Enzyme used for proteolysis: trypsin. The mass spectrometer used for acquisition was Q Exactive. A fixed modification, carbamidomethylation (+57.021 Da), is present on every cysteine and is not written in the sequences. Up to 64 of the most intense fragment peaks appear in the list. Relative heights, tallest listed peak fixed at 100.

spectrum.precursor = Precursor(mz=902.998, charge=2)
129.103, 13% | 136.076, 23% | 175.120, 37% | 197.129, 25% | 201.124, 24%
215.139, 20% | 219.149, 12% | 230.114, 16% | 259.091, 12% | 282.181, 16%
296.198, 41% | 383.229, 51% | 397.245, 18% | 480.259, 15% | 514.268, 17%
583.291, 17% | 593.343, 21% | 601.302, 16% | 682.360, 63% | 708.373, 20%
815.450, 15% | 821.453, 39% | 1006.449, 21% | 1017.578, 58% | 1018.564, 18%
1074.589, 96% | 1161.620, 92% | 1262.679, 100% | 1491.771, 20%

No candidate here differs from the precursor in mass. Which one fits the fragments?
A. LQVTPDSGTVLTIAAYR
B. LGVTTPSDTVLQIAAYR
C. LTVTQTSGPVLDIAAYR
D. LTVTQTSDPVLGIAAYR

LTVTQTSGPVLDIAAYR, candidate C. Matched b and y ions per candidate: 4 for A, 3 for B, 11 for C and 8 for D.

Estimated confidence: 99%
Peak assignments: 136.08 = Y immonium, 175.12 = y1, 197.13 = b2-H2O, 201.12 = int TV, 215.14 = b2, 230.11 = int TQ, 296.20 = b3-H2O, 397.25 = b4-H2O, 480.26 = y4, 593.34 = y5, 708.37 = y6, 821.45 = y7, 1017.58 = y9, 1074.59 = y10, 1161.62 = y11, 1262.68 = y12, 1491.77 = y14